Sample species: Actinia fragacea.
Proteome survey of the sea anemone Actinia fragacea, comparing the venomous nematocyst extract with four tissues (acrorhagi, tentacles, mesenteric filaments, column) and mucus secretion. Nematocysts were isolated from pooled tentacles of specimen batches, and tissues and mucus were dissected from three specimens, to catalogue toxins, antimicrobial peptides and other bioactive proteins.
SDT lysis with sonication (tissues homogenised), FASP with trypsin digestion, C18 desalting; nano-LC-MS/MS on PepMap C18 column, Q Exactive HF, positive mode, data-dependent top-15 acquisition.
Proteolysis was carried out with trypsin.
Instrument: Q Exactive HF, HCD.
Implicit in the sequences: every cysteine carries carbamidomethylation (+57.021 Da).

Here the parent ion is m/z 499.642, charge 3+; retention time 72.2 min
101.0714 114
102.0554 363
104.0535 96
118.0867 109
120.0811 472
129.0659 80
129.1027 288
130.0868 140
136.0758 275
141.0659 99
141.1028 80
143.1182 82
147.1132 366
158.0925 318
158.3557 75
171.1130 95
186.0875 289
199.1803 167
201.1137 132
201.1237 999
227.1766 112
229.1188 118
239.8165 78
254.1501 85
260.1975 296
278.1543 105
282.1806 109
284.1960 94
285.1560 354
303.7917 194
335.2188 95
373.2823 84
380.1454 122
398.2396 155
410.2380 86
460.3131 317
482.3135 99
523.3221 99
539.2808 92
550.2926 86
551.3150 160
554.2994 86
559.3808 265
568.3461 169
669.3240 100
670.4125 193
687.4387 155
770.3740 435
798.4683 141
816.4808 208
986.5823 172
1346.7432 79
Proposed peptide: NAVLLGLEQVSIIK
Assignment confidence: 0.99
Not ruled out: -
Modified residues: none | Molecular formula: C68H121N17O20 | Calculated mass: 1495.8974 Da | Matched intensity: 65% | Backbone bonds with an ion: 12 of 13 | Protein: Dipeptidase (LOC116300606, A0A6P8IF70) | Neutral mass: 1495.904 Da | Order not shown by the fragments: N1-A2
Interpreted peaks:
m/z 101.0714: Imm-Q
m/z 102.0554: Imm-E
m/z 129.1027: y1-18
m/z 130.0868: y1-17
m/z 143.1182: int AV-28
m/z 147.1132: y1
m/z 158.0925: a2
m/z 171.1130: int AV
m/z 186.0875: b2
m/z 199.1803: int LL-28
m/z 201.1237: int SI
m/z 227.1766: int LL
m/z 260.1975: y2
m/z 284.1960: int AVL
m/z 285.1560: b3
m/z 335.2188: y6-18^2
m/z 373.2823: y3
m/z 398.2396: b4
m/z 460.3131: y4
m/z 551.3150: b6-17
m/z 559.3808: y5
m/z 568.3461: b6
m/z 670.4125: y6-17
m/z 687.4387: y6
m/z 798.4683: y7-18
m/z 816.4808: y7
m/z 986.5823: y9